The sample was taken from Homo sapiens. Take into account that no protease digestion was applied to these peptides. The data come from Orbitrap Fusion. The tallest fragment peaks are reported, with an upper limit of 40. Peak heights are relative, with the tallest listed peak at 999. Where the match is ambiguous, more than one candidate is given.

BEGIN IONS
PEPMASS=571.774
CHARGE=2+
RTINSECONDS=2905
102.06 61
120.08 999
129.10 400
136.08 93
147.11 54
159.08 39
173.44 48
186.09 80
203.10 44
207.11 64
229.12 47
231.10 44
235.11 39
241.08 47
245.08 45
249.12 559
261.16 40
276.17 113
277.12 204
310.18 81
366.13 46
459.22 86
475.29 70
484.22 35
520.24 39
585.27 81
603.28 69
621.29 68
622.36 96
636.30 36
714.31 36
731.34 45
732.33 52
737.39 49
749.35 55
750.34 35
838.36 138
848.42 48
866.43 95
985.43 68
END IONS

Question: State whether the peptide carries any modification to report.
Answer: No, nothing to report.

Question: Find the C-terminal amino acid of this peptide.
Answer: V = valine.

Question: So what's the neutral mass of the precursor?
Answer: 1141.533 Da, found by subtracting 1.00728 from the m/z and multiplying the difference by 2.

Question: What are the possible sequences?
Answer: {"FEEDFKTQV": "near certain, 99%"}

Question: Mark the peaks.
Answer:
* 475.29 = y4
* 622.36 = y5
* 737.39 = y6
* 866.43 = y7
* 277.12 = b2
* 229.12 = y2-NH3
* 848.42 = y7-H2O
* 249.12 = a2
* 245.08 = internal ED
* 276.17 = internal FK
* 520.24 = internal EDFK
* 102.06 = immonium E
* 120.08 = immonium F

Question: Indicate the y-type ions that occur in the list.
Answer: y4, y5, y6 and y7.

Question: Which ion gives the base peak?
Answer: The peak at m/z 120.08 belongs to immonium F, i.e. the immonium ion of phenylalanine.

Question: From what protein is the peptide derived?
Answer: Striatin-interacting protein 2 (STRIP2, Q9ULQ0), residues 84 to 92.

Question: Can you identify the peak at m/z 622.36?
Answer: The peak at m/z 622.36 belongs to y5, i.e. the last 5 residues (FKTQV), charge 1+.